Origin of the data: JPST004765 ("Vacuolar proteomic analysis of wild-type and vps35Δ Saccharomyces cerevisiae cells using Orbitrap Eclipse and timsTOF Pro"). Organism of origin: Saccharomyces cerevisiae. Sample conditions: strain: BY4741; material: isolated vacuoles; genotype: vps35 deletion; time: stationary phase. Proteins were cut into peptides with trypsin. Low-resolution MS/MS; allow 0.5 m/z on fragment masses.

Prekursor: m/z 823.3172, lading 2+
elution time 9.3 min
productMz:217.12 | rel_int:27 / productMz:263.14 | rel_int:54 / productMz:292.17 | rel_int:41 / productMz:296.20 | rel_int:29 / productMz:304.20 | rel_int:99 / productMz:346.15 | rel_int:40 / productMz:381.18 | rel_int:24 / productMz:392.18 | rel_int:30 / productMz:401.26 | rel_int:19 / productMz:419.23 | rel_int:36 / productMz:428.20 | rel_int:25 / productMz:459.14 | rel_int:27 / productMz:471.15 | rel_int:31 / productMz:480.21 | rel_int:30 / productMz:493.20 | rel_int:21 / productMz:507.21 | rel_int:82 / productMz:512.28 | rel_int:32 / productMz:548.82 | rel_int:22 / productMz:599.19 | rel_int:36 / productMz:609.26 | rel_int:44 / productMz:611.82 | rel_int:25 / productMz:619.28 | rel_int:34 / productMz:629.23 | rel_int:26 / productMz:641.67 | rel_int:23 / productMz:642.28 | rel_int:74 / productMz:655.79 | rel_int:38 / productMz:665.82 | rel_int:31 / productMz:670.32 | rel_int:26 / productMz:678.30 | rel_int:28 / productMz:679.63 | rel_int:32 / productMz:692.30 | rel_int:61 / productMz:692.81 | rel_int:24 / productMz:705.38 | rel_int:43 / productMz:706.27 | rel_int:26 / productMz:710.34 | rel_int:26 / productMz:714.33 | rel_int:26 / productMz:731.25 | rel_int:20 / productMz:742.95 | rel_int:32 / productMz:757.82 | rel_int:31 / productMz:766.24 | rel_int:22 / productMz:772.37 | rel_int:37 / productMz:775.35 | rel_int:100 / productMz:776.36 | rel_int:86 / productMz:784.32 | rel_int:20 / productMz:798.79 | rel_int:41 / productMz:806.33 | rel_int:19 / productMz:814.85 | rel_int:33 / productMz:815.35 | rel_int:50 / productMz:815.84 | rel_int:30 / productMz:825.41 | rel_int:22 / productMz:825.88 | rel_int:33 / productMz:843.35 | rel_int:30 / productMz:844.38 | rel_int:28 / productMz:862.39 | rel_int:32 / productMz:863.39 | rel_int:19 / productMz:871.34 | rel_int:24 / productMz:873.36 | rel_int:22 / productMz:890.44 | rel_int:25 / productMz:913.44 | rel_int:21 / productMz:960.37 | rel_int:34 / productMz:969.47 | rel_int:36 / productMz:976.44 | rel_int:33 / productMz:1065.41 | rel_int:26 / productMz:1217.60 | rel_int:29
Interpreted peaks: 263.14 -> b_2; 304.20 -> y_2; 392.18 -> b_3; 401.26 -> y_3-H2O; 419.23 -> y_3; 507.21 -> b_4; 642.28 -> a_5; 670.32 -> b_5; 678.30 -> y_6; 692.30 -> y_12++; 766.24 -> b_6-H2O; 775.35 -> y_7; 784.32 -> b_6; 843.35 -> a_7; 862.39 -> y_8; 863.39 -> y_8 isotope; 871.34 -> b_7; 976.44 -> y_9
Top candidate: FDEDYNSPSGDDER, 0.99
Modifications: none; Monoisotopic mass: 1644.6176 Da; Error: +1.4 ppm; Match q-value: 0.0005; Observed mass: 1644.620 Da; Specificity: one end was not made by the enzyme